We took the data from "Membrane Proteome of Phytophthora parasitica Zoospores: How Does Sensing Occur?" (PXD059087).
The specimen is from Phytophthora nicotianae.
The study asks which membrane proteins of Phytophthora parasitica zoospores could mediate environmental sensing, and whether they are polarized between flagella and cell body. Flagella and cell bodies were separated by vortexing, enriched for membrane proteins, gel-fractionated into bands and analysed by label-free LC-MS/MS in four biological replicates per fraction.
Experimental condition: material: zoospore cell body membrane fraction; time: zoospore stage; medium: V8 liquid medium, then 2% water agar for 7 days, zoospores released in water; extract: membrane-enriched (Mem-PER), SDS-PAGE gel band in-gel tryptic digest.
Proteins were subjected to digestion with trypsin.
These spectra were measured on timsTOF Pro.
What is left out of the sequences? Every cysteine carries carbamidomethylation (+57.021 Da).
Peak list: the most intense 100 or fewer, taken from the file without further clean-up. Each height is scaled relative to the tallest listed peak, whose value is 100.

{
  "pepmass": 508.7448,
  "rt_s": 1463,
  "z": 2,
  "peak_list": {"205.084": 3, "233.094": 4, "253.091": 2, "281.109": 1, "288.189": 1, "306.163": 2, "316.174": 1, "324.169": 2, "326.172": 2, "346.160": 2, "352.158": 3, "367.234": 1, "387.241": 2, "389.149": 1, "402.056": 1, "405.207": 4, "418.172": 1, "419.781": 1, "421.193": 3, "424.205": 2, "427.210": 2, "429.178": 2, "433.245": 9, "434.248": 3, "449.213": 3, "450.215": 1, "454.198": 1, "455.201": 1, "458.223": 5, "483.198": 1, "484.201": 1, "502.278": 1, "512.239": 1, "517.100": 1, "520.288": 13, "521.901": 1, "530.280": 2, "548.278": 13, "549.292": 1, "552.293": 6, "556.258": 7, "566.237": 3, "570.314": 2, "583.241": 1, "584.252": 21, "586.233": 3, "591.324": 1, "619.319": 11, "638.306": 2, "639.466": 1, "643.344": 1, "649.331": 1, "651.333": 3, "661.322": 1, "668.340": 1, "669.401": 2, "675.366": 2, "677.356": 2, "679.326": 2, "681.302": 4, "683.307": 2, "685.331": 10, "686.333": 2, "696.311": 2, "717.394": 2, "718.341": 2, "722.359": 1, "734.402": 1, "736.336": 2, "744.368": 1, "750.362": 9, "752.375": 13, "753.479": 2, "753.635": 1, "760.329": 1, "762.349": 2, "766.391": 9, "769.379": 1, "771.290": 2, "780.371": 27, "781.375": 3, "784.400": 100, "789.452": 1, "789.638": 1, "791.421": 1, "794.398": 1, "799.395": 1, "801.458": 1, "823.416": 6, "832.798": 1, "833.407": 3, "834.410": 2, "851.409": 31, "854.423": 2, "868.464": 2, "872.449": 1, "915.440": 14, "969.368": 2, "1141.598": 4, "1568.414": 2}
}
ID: TMVDHPVAF
Confidence: firm
Mods: none; Formula: C46H69N11O13S; Error: -4.6 ppm; Bonds covered: 7 of 8; Residues the ladder does not order: D4-H5
Fragment ions: 233.094 [b2] | 253.091 [internal-DH] | 429.178 [b4-H2O] | 433.245 [y4] | 434.248 [y4 M+1] | 449.213 [internal-VDHP] | 450.215 [internal-VDHP M+1] | 458.223 [y8^2] | 556.258 [a5] | 566.237 [b5-H2O] | 584.252 [b5] | 681.302 [b6] | 685.331 [y6] | 686.333 [y6 M+1] | 752.375 [a7] | 766.391 [y7-H2O] | 780.371 [b7] | 781.375 [b7 M+1] | 784.400 [y7] | 823.416 [a8] | 851.409 [b8] | 915.440 [y8]